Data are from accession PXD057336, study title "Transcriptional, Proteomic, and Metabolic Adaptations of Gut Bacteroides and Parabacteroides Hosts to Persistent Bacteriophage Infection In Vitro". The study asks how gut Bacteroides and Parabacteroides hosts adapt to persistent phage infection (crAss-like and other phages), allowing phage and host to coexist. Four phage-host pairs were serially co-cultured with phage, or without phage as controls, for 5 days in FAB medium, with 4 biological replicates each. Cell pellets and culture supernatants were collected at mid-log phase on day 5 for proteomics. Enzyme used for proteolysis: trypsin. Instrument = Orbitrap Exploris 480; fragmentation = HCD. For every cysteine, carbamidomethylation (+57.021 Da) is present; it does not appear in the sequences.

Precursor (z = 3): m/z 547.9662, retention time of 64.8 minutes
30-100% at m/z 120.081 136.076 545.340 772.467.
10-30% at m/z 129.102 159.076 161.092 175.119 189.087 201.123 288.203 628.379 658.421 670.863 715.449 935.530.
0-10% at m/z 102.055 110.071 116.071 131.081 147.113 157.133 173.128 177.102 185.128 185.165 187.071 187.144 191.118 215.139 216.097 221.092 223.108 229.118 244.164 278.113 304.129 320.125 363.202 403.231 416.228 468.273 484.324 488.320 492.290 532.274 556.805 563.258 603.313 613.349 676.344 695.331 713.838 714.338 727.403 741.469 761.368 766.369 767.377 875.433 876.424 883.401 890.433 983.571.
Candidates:
#1 TSLDLEGNALPKDIR, probability 99%
Modified residues: none; Chemical formula: C70H120N20O25; Calculated mass: 1640.8733 Da; Matched intensity: 21%; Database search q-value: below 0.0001; Neutral mass: 1640.877 Da; Order taken from the database: T1-S2, G7-A9, P11-K12
Annotated peaks:
| m/z | ion |
|---|---|
| 102.055 | imm E |
| 161.092 | a(2) |
| 175.119 | y(1) |
| 189.087 | b(2) |
| 288.203 | y(2) |
| 403.231 | y(3) |
| 492.290 | y(9)(2+) |
| 556.805 | y(10)(2+) |
| 613.349 | y(11)(2+) |
| 628.379 | y(5) |
| 670.863 | y(12)(2+) |
| 727.403 | y(13)(2+) |
| 741.469 | y(6) |
| 983.571 | y(9) |
Likely also present: ASYGGIGSIIR, 2+, precursor 547.30. Ions: b(2) 159.076, y(4) 488.320, y(5) 545.340, y(6) 658.421, y(7) 715.449, y(8) 772.467, y(9) 935.530